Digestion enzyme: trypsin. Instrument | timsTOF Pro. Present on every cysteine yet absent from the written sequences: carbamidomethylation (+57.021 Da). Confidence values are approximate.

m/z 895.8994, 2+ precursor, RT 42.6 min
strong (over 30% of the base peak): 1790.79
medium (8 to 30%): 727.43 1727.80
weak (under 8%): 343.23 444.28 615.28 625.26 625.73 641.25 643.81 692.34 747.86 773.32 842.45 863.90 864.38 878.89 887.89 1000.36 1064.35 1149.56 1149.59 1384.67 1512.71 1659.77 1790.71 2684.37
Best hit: M(+15.99)MEPHCFDPSVTPVK
Estimated confidence: 55%
Also possible: MM(+15.99)EPHCFDPSVTPVK - 45%
Localization is not certain.
Neutral mass: 1789.784 Da
Peaks accounted for for the first candidate: 343.23 y3, 444.28 y4, 643.81 y11^2, 692.34 y12^2, 727.43 y7, 747.86 y13-H2O^2, 773.32 b13^2, 842.45 y8, 863.90 precursor-CH4SO^2, 1000.36 b8-CH4SO, 1064.35 b8, 1149.56 y10, 1512.71 y13, 1790.79 precursor